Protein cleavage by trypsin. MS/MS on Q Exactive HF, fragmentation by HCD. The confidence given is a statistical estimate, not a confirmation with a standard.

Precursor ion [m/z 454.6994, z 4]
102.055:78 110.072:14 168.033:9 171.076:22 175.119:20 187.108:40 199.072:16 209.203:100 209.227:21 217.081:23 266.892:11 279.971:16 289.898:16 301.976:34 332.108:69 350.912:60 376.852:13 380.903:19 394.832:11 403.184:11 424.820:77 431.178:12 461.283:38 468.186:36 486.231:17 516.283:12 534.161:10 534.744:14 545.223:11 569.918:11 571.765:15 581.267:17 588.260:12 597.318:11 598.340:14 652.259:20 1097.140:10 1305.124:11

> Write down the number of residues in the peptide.
16 residues long.

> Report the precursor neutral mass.
1814.768 Da; that is (m/z − 1.00728) times 4.

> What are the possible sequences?
TDDVNEGNDEEHSAKR [99%]

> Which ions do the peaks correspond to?
102.06 → E immonium
110.07 → H immonium
175.12 → y1
199.07 → b2-18
217.08 → b2
332.11 → b3
403.18 → a4
431.18 → b4
461.28 → y4
486.23 → y8^2+
534.74 → y9-17^2+
545.22 → b5
571.77 → y10^2+
598.34 → y5

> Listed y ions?
y1, y4, y5, y8 and y10.